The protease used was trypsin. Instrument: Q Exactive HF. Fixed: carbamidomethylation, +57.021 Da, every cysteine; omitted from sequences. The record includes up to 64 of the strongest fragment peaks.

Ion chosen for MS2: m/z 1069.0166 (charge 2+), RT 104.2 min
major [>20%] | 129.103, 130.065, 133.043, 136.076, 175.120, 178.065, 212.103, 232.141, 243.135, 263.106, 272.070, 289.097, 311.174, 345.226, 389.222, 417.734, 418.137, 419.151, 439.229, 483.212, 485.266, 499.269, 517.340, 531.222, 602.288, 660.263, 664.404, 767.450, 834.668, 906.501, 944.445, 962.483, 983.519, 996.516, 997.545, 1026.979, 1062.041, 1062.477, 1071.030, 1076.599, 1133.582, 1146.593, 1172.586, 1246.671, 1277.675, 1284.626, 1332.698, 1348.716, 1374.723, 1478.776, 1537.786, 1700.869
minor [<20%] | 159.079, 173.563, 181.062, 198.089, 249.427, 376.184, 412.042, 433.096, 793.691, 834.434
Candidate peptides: unidentified
Neutral mass: 2136.019 Da